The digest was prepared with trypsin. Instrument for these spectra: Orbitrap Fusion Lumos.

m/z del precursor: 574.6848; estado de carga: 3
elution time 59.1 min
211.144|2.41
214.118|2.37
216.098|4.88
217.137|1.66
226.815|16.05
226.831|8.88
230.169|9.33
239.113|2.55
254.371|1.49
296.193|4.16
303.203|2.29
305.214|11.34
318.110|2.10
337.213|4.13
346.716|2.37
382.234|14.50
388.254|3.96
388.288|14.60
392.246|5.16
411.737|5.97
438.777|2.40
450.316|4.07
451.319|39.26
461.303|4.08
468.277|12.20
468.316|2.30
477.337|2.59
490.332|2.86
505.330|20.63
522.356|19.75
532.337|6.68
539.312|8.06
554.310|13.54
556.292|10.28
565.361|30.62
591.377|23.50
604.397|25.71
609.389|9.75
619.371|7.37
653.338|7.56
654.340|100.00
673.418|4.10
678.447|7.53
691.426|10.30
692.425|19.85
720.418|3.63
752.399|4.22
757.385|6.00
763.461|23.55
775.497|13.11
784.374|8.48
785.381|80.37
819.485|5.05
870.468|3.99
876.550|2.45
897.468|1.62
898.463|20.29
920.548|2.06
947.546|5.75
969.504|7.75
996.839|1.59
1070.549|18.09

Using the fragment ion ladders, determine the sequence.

A neutral mass of 1721.033 Da follows from the precursor at m/z 574.6848 with charge 3+.

We read the y series from the C-terminus, starting from water plus a proton (19.018):
y1 451.319: +432.301 = K(+304.21)
y? 565.361: +114.042 = tentatively N, or G + G
y? 678.447: +113.086 = L/I
y? 775.497: +97.050 = P
What is left from the last y ion to MH+: 946.54 = a gap, left open

The b series is read from the N-terminus and starts from a proton (1.007):
b1 392.246: +391.239 = S with the terminal +304.21
b2 505.330: +113.084 = L/I
b3 604.397: +99.067 = V
b4 691.426: +87.029 = S
b5 819.485: +128.059 = Q
b6 947.546: +128.061 = Q

So far the sequence reads [+304.2071]-SLVSQQPL(114.042 Da)K[+304.2071], with masses in place of the unread parts. L stands for leucine or isoleucine, which have the same mass.

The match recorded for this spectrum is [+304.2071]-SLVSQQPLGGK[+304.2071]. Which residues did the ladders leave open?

GG weighs 114.043, for the gap of 114.042.
Whole peptide: calculated 1721.033 Da, measured 1721.033.

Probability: 0.99
Ion assignments: y1 451.319, y3 565.361, b3 604.397, b2 505.330, y5 775.497, whole tag 305.214, b4 691.426, y4 678.447, b6 947.546, b1 392.246, b5 819.485, b4-18 673.418, y5^2+ 388.254, y2-18 490.332, a2 477.337